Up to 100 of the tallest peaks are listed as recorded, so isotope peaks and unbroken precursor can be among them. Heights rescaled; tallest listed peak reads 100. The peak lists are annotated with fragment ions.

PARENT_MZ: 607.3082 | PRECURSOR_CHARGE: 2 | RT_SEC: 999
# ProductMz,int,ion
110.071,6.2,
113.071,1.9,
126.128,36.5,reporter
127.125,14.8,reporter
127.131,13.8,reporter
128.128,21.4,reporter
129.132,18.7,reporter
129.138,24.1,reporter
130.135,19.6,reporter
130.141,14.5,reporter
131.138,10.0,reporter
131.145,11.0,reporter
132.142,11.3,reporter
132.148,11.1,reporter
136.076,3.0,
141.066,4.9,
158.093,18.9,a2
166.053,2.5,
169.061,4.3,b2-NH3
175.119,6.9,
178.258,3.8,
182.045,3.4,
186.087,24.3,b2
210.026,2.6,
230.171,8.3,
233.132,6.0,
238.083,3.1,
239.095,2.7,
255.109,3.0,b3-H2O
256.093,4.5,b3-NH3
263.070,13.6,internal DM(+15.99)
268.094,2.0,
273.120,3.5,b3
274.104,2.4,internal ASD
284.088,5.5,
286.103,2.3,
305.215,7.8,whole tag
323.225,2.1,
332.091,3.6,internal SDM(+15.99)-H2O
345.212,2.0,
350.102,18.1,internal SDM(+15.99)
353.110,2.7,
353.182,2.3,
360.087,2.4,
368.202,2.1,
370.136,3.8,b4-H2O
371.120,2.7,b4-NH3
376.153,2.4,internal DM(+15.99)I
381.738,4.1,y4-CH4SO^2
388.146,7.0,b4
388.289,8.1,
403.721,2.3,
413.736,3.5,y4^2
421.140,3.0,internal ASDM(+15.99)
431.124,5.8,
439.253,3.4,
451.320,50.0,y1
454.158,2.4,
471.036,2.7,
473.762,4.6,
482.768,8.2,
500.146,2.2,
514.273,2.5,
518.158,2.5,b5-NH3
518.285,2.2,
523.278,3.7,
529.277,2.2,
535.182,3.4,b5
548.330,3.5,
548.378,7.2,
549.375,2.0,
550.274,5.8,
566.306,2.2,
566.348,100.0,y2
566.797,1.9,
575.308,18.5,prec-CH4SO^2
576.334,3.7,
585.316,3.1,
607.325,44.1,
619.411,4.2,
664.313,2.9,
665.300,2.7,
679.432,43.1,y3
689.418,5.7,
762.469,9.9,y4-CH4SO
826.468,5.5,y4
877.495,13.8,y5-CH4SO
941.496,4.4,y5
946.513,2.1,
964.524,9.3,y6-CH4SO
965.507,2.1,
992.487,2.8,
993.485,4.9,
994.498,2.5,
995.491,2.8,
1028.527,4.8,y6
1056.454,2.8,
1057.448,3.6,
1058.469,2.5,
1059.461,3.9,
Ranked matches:
1. NASDM(+15.99)IDK(+304.21) (0.99)
Calculated mass: 1212.5981 Da; Error: +3.1 ppm; Explained intensity: 71%; Source protein: ATP synthase F(1) complex subunit gamma, mitochondrial (Atp5f1c, Q91VR2); Protein positions: 263-270; Precursor neutral mass: 1212.602 Da

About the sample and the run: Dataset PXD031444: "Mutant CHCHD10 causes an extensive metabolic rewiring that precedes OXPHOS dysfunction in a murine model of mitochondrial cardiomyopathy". In terms of species, the sample is from Mus musculus. Recorded for this sample: material: heart. The proteins were cleaved with trypsin. MS2 spectra: HCD, acquired on Orbitrap Fusion Lumos.